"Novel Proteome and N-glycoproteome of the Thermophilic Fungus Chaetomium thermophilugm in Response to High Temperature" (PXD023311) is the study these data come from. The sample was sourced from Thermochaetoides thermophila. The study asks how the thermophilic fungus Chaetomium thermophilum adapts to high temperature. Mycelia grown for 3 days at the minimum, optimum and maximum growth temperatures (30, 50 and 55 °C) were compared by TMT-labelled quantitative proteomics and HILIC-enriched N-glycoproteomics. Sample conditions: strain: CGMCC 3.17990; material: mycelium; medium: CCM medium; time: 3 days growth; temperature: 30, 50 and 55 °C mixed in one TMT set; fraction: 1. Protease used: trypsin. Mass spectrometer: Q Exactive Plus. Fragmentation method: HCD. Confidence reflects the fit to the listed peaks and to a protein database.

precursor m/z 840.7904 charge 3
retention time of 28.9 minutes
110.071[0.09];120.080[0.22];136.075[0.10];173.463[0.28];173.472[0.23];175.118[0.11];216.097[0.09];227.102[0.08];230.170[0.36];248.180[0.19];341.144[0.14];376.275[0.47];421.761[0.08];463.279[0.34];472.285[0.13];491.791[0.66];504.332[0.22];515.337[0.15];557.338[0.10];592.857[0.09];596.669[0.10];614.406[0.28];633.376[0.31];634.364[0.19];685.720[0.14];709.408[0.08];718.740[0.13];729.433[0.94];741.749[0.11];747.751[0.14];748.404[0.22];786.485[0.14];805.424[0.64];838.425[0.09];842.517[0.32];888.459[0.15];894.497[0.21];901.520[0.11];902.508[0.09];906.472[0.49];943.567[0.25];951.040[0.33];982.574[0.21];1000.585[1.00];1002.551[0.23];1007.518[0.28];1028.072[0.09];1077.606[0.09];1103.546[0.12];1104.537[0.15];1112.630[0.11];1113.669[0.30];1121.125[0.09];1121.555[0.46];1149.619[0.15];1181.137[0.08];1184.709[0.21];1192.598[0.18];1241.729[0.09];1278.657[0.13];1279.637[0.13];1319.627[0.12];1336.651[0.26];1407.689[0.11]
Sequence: (+229.16)-ATLVN(+0.98)LTGLAGSANTTGDEQK(+229.16)
ID confidence: 0.99
Explained intensity: 60%
Backbone bonds with an ion: 18 of 20
From protein: Fructose-1,6-bisphosphatase (CTHT_0042460, G0SAJ0)
Location: 61-81
Neutral mass: 2519.349 Da
Order taken from the database: A1-L3
Explained peaks: {"internal-NT": 216.097, "cleaved tag": 230.170, "y1": 376.275, "y2": 504.332, "b3": 515.337, "b4": 614.406, "y3": 633.376, "b5": 729.433, "y4": 748.404, "y5": 805.424, "b6": 842.517, "y6-H2O": 888.459, "y6": 906.472, "b7": 943.567, "b8-H2O": 982.574, "b8": 1000.585, "y7": 1007.518, "y8-H2O": 1103.546, "y8-NH3": 1104.537, "b9": 1113.669, "y8": 1121.555, "b10": 1184.709, "y9": 1192.598, "b11": 1241.729, "y10": 1279.637, "y11-NH3": 1319.627, "y11": 1336.651, "y12": 1407.689}